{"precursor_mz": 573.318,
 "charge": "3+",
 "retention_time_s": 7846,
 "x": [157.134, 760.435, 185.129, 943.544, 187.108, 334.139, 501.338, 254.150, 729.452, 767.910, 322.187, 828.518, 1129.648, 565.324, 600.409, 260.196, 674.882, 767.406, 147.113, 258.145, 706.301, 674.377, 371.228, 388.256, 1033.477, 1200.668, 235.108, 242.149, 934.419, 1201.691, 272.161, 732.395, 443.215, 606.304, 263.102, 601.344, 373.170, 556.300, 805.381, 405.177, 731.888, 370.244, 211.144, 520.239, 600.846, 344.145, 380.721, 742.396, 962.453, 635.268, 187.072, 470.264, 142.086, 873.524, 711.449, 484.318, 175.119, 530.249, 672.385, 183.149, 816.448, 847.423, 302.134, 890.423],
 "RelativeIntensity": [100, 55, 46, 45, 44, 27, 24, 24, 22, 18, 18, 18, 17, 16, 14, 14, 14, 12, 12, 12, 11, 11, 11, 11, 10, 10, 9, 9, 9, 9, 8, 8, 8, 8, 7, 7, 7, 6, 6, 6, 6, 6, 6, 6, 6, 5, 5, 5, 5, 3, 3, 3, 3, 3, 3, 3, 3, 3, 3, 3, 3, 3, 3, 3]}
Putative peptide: ALADFAK[Carboxymethyl]DVEVLQIK
Confidence: leaning, 75%
Other candidates: another sequence or form (doubtful, 25%)
Peak labels:
ion	m/z
y1 +K	147.113
y2 +I	260.196
y3 +Q	388.256
y4 +L	501.338
y5 +V	600.409
y6 +E	729.452
y7 +V	828.518
y8 +D	943.544
y9 +K[Carboxymethyl]	1129.648
y9^2	565.324
y10 +A	1200.668
y10^2	600.846
y11^2 +F	674.377
y12^2 +D	731.888
y13^2 +A	767.406
b2 +AL	185.129
b8	890.423
y3-18	370.244
y3-17	371.228
y4-17	484.318
y6-18	711.449
a2	157.134
internal AD	187.072
internal DF-28	235.108
internal LQ	242.149
internal AK[Carboxymethyl]	258.145
internal DF	263.102
internal K[Carboxymethyl]D	302.134
internal ADF	334.139
internal DVE	344.145
internal AK[Carboxymethyl]D	373.170
internal ADFA	405.177
internal DVEV	443.215
internal EVLQ	470.264
internal DFAK[Carboxymethyl]	520.239
y10^2+i	601.344
y11^2+i	674.882
y12^2+i	732.395
y13^2+i	767.910

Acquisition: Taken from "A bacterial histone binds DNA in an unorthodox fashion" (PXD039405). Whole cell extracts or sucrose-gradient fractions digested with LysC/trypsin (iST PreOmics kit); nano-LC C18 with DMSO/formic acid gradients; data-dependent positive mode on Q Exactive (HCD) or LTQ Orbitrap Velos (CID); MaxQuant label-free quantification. Sample conditions: organism: Bdellovibrio bacteriovorus; material: cells; extract: whole cell extract; method: Q Exactive, HCD, 120 min gradient. The proteins had been digested by trypsin. The technique used to fragment the peptides was HCD.